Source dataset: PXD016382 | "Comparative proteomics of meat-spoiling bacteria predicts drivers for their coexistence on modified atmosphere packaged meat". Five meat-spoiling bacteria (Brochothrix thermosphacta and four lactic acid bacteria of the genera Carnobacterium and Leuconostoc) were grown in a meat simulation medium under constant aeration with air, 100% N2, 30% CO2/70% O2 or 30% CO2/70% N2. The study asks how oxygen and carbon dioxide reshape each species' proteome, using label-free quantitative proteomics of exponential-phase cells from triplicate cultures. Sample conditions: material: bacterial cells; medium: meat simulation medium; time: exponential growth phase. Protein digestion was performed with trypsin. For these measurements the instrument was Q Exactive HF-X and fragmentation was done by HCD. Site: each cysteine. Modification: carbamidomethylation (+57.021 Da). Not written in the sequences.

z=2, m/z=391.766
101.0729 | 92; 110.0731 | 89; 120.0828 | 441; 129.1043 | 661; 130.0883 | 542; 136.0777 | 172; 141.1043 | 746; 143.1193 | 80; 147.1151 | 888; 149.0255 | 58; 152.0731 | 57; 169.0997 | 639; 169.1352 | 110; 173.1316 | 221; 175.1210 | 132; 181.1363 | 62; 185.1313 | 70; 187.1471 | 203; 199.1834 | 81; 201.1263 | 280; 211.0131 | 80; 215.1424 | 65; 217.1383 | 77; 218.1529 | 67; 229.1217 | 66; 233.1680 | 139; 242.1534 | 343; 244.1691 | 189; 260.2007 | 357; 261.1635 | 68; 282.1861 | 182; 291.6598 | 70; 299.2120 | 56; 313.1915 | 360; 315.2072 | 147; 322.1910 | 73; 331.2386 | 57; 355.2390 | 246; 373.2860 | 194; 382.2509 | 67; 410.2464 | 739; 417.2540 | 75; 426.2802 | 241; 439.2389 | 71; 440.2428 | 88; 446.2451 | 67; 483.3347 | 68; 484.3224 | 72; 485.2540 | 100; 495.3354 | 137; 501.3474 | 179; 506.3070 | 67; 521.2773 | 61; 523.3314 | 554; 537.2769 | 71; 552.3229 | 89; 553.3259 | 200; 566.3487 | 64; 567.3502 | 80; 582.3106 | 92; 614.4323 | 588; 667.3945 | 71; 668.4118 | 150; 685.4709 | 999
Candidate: PALQIIK [firm, 99%]
Monoisotopic mass: 781.5062 Da
Bond coverage: 6 of 6
Measured neutral mass: 781.517 Da
Stretches of unproven order: none
Annotation: 685.4709 (y6), 147.1151 (y1), 141.1043 (a2), 410.2464 (b4), 129.1043 (y1-18), 169.0997 (b2), 614.4323 (y5), 523.3314 (b5), 130.0883 (y1-17), 313.1915 (internal ALQ), 260.2007 (y2), 242.1534 (internal LQ), 355.2390 (internal LQI), 426.2802 (internal ALQI), 373.2860 (y3), 282.1861 (b3), 501.3474 (y4), 495.3354 (a5), 101.0729 (imm(Q)), 484.3224 (y4-17), 185.1313 (internal AL), 483.3347 (y4-18), 506.3070 (b5-17), 382.2509 (a4)